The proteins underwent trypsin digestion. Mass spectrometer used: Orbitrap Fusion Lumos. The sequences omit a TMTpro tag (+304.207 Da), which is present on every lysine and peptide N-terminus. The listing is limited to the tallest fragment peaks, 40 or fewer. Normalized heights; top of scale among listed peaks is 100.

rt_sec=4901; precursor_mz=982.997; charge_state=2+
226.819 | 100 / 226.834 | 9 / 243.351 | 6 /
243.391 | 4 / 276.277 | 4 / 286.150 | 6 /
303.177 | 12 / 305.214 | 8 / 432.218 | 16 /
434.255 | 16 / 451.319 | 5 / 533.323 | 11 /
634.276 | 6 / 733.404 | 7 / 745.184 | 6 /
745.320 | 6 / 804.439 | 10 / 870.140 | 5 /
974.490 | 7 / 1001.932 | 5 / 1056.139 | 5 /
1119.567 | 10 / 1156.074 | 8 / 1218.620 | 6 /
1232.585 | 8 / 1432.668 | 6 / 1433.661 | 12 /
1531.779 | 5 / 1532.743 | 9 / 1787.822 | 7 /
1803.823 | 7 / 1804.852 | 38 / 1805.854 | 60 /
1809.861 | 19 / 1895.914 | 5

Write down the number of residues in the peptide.
Residue count: 14.

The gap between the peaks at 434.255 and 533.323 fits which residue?
Delta = 99.068; match: valine (V) (residue mass 99.068).

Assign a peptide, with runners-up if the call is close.
EVAEAWEVLSDEQR
Conf.: 99%

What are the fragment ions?
286.150 y2-NH3, 303.177 y2, 305.214 whole tag, 432.218 y3, 434.255 b1, 533.323 b2, 634.276 y5, 733.404 b4, 804.439 b5, 974.490 p-NH3++, 1119.567 b7, 1218.620 b8, 1232.585 y10, 1432.668 y12

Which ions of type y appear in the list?
y2, y3, y5, y10 and y12.

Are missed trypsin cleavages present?
No.

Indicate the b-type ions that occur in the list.
b1, b2, b4, b5, b7 and b8.